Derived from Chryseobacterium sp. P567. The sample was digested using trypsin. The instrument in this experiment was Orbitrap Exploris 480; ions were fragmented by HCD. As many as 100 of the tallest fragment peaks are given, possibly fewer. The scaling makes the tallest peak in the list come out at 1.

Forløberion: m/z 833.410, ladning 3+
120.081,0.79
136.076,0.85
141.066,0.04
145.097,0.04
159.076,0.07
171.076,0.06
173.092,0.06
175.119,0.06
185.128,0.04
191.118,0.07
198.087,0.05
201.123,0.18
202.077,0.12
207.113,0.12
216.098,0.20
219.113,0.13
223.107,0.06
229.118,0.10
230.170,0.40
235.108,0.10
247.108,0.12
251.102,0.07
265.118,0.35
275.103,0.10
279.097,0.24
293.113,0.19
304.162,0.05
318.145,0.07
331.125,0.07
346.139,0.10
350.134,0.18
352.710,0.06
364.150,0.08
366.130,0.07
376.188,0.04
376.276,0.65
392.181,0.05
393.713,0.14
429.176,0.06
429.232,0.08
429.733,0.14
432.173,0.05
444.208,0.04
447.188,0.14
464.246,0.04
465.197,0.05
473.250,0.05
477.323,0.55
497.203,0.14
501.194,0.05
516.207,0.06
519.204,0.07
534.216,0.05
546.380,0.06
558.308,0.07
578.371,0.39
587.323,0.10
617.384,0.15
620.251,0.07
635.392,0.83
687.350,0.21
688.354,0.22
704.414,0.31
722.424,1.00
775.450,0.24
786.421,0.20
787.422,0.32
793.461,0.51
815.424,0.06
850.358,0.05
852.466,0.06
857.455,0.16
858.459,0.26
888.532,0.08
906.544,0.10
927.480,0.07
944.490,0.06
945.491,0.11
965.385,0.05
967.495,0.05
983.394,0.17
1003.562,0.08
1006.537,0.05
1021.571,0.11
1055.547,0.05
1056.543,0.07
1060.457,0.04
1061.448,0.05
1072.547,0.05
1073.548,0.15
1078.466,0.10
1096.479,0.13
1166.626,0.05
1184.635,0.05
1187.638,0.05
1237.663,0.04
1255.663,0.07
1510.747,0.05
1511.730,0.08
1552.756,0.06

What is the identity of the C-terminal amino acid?
K (lysine).

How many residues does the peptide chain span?
Number of residues: 21.

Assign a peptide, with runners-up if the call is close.
EYATSTNTDIFAYDLASGTTK[TMT6plex] (confidence 99%)

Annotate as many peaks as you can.
376.276 y(1) +K[TMT6plex], 477.323 y(2) +T, 578.371 y(3) +T, 635.392 y(4) +G, 722.424 y(5) +S, 793.461 y(6) +A, 906.544 y(7) +L, 1021.571 y(8) +D, 1184.635 y(9) +Y, 1255.663 y(10) +A, 293.113 b(2) +EY, 364.150 b(3) +A, 465.197 b(4) +T, 983.394 b(9), 1096.479 b(10) +I, 617.384 y(4)-H2O, 704.414 y(5)-H2O, 352.710 y(5)-H2O++, 775.450 y(6)-H2O, 888.532 y(7)-H2O, 1003.562 y(8)-H2O, 1166.626 y(9)-H2O, 1237.663 y(10)-H2O, 857.455 y(14)-H2O++, 275.103 b(2)-H2O, 346.139 b(3)-H2O, 447.188 b(4)-H2O, 534.216 b(5)-H2O, 850.358 b(8)-H2O, 965.385 b(9)-H2O, 1078.466 b(10)-H2O, 265.118 a(2), 141.066 internal AS-H2O, 145.097 internal AT-CO, 159.076 internal AS, 173.092 internal AT, 185.128 internal LA, 191.118 internal FA-CO, 198.087 internal TN-H2O, 201.123 internal DI-CO, 207.113 internal YA-CO, 216.098 internal TN, 219.113 internal FA, 229.118 internal DI, 235.108 internal YA, 251.102 internal YD-CO, 279.097 internal YD, 331.125 internal NTD, 350.134 internal AYD, 376.188 internal DIF, 392.181 internal YDL, 432.173 internal TNTD, 444.208 internal NTDI, 497.203 internal FAYD, 120.081 imm F, 136.076 imm Y, 230.170 intact tag

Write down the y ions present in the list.
y1, y2, y3, y4, y5, y6, y7, y8, y9 and y10.

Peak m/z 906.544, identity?
Peak m/z 906.544 -> y(7): the last 7 residues (LASGTTK), charge 1+.